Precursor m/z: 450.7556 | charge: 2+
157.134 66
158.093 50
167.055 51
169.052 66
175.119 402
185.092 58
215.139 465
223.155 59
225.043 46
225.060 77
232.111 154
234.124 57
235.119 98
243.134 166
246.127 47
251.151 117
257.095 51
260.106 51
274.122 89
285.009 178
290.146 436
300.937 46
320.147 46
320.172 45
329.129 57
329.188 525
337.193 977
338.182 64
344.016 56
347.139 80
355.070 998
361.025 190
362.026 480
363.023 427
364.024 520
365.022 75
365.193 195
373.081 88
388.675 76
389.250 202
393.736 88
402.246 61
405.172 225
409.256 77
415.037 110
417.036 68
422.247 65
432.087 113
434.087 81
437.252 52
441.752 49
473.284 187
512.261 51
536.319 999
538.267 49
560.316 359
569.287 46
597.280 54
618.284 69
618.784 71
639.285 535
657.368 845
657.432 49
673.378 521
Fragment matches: y1 = 175.119; y2 = 389.250; y3 = 536.319; y4 = 673.378; y4^2 = 337.193; y5^2 = 393.736; y6^2 = 422.247; b4 = 365.193; b5 = 512.261; y1-NH3 = 158.093; parent-H2O^2 = 441.752
Top hit: GGLHFK[hydroxyisobutyryl]R [0.90]
PTMs: hydroxyisobutyrylation on K6 | Calculated monoisotopic mass: 899.4977 Da | Error: -1.2 ppm | Share of listed intensity explained: 28% | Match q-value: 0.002 | Order taken from the database: none

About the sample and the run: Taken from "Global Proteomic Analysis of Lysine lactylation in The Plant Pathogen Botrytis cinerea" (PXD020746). Sample details: organism: Botrytis cinerea; strain: B05.10; material: mycelium; genotype: wild type; medium: YEPD; extract: anti-lactyllysine enriched tryptic peptides. Cleavage enzyme: trypsin. Precursors were fragmented using HCD; instrument: Q Exactive HF.